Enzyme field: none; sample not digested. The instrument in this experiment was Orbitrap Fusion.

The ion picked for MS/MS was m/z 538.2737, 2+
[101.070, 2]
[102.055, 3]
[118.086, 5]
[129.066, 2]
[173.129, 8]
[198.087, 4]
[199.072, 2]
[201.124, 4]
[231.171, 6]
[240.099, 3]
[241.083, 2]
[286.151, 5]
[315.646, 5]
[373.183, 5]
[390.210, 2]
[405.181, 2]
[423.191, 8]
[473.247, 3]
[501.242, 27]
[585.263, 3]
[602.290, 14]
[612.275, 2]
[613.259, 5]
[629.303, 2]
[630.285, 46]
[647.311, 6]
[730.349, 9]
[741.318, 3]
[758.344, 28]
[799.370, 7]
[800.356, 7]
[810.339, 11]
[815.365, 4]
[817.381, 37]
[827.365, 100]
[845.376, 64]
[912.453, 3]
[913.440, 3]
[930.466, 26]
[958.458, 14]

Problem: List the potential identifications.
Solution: RESQEQSLV (confident)

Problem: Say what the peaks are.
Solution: 101.070 (Imm-Q) | 102.055 (Imm-E) | 118.086 (y(1)) | 173.129 (SL-CO internal) | 201.124 (SL internal) | 231.171 (y(2)) | 286.151 (b(2)) | 315.646 (b(5)++) | 373.183 (b(3)) | 423.191 (b(7)++) | 473.247 (a(4)) | 501.242 (b(4)) | 602.290 (a(5)) | 612.275 (b(5)-H2O) | 613.259 (b(5)-NH3) | 630.285 (b(5)) | 730.349 (a(6)) | 741.318 (b(6)-NH3) | 758.344 (b(6)) | 817.381 (a(7)) | 827.365 (b(7)-H2O) | 845.376 (b(7)) | 930.466 (a(8)) | 958.458 (b(8))

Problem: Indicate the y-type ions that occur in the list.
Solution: y1 and y2.